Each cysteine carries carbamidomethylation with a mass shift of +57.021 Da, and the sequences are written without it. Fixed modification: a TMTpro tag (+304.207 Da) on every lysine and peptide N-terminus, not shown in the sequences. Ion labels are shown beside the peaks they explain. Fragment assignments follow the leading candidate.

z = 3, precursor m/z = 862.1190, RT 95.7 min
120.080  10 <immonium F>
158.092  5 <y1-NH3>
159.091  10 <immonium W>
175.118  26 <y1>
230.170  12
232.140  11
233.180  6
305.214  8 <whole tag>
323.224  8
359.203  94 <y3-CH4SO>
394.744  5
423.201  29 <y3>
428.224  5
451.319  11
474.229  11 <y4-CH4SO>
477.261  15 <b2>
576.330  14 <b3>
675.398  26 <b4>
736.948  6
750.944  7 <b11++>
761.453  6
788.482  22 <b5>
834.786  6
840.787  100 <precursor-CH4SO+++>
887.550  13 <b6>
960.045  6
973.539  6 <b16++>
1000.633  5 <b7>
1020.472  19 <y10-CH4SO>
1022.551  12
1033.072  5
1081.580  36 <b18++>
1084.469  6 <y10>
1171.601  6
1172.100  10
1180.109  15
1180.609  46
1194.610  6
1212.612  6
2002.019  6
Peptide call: GDVVIVLTGWRPGSGFTN[+0.9840]TM[+15.9949]R
P(correct): 0.98
Molecular formula: C108[13C]7H183N29[15N]2O34S
Calculated mass: 2583.3440 Da
Precursor error: -3.4 ppm
Share of listed intensity explained: 71%
Bonds covered: 10 of 20
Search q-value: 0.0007
Protein match: Pyruvate kinase PKM (PKM, P14618)
Protein positions: 506-526
Protein's organism: Homo sapiens
Residues whose order the peaks leave open: G1-D2, T8-R11, P12-F16, T17-N18, T19-M20

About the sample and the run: Organism(s): Homo sapiens. The digesting enzyme was trypsin. Acquisition: HCD on Orbitrap Exploris 480.